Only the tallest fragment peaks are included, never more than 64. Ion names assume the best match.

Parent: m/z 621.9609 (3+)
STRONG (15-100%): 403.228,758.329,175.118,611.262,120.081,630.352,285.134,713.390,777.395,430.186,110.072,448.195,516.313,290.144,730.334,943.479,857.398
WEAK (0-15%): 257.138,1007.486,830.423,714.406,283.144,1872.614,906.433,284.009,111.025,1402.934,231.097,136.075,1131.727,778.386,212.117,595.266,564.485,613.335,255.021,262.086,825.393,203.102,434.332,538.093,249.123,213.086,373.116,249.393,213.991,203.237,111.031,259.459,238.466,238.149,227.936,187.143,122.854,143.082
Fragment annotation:
175.118  y1
290.144  y2
403.228  y3
516.313  y4
630.352  y5
777.395  y6
906.433  y7
1007.486  y8
285.134  b2
448.195  b3
611.262  b4
758.329  b5
857.398  b6
613.335  y5-NH3
713.390  y6-CH4SO
943.479  y8-CH4SO
430.186  b3-H2O
257.138  a2
730.334  a5
203.102  int TE-CO
213.086  int TE-H2O
231.097  int TE
262.086  int M(ox)N
110.072  H immonium
120.081  F immonium
136.075  Y immonium
Proposed sequence: HFYYFVTEM(ox)NLIDR
Assignment confidence: confident, 99%
Mods: oxidation on M9
Molecular formula: C87H122N20O24S
Theoretical neutral mass: 1862.8662 Da
Precursor error: -2.8 ppm
Backbone bonds with an ion: 12 of 13
Protein match: MOB kinase activator 3B (MOB3B, Q86TA1)
Residues: 188-201
Taxon: Homo sapiens

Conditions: organism=Homo sapiens. Peptides were generated by digestion with trypsin. Ions fragmented via HCD.